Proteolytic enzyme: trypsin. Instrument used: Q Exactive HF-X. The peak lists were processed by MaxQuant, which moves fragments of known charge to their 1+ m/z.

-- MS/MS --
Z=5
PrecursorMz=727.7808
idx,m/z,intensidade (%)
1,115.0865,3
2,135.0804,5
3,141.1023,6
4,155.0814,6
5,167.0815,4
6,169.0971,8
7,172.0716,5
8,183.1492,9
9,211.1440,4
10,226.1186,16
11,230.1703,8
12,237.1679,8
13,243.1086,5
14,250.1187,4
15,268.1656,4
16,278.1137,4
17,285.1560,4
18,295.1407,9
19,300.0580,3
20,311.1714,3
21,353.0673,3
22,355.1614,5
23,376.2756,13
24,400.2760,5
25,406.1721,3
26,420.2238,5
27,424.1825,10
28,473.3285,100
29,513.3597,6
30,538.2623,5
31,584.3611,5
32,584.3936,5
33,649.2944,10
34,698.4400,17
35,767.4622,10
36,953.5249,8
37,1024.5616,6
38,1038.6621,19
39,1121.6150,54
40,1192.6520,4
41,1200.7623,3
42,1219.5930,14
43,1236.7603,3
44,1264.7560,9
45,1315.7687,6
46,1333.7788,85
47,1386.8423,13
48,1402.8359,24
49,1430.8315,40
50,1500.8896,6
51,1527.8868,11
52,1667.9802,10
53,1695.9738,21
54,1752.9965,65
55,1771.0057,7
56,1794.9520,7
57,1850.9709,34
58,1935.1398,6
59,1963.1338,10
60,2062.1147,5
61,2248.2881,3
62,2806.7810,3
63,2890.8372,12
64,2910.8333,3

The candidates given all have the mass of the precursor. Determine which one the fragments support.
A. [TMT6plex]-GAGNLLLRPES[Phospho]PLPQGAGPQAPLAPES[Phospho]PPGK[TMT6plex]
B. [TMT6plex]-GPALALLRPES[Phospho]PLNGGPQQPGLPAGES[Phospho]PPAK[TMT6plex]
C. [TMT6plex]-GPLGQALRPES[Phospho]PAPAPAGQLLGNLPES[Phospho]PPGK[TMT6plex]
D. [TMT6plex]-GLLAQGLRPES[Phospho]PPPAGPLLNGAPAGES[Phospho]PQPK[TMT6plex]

Choice D, [TMT6plex]-GLLAQGLRPES[Phospho]PPPAGPLLNGAPAGES[Phospho]PQPK[TMT6plex].

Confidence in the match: 0.99
Peak identities: int(PA-CO) (141.1023), int(GP) (155.0814), int(PA) (169.0971), int(NG) (172.0716), int(PL-CO) (183.1492), int(PL) (211.1440), int(PQ) (226.1186), cleaved tag (230.1703), y2++ (237.1679), int(NGA) (243.1086), int(GPL) (268.1656), int(LNG) (285.1560), int(PAGE) (355.1614), y1 (376.2756), b2 (400.2760), int(PPPAG) (420.2238), y2 (473.3285), b3 (513.3597), y3-NH3 (584.3611), b4 (584.3936), y4 (698.4400), y5-H3PO4 (767.4622), y7-H3PO4 (953.5249), y8-H3PO4 (1024.5616), b8 (1038.6621), y9-H3PO4 (1121.6150), y10-H3PO4 (1192.6520), y9 (1219.5930), a10 (1236.7603), b10 (1264.7560), b11-H3PO4 (1333.7788), b12-H3PO4 (1430.8315), b13-H3PO4 (1527.8868), b15-H3PO4 (1695.9738), b16-H3PO4 (1752.9965), b16 (1850.9709), b18-H3PO4 (1963.1338)